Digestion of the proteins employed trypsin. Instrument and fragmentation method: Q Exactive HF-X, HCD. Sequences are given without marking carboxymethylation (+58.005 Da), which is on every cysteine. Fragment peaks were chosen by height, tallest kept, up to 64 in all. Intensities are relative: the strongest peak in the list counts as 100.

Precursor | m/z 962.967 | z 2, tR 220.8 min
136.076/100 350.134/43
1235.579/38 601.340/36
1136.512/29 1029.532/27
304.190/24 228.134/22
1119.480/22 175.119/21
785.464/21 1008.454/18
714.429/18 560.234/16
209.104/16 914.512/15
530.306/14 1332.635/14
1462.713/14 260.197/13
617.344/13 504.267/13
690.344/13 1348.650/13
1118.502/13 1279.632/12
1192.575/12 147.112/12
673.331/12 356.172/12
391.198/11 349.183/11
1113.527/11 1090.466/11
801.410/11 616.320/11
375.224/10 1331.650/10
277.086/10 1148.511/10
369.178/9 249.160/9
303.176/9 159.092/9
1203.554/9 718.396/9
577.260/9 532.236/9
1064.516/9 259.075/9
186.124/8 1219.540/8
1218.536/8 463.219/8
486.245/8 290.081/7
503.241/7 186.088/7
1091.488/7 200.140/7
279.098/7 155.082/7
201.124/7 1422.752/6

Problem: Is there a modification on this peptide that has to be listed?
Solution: The answer is no.

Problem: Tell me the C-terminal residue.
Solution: Residue: lysine (K).

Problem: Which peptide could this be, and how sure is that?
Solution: ADYLNLVQCETLEDLK
Match confidence: very strong

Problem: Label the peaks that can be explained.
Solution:
| m/z | ion |
|---|---|
| 136.076 | Y immonium |
| 147.112 | y1 |
| 200.140 | LN-CO internal |
| 228.134 | LN internal |
| 260.197 | y2 |
| 279.098 | DY internal |
| 290.081 | QC internal |
| 350.134 | b3 |
| 375.224 | y3 |
| 391.198 | YLN internal |
| 463.219 | b4 |
| 504.267 | y4 |
| 560.234 | b5-NH3 |
| 577.260 | b5 |
| 617.344 | y5 |
| 690.344 | b6 |
| 718.396 | y6 |
| 1008.454 | y8 |
| 1118.502 | y9-H2O |
| 1119.480 | y9-NH3 |
| 1136.512 | y9 |
| 1235.579 | y10 |
| 1331.650 | y11-NH3 |
| 1348.650 | y11 |
| 1462.713 | y12 |

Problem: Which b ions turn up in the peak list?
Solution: b3, b4, b5 and b6.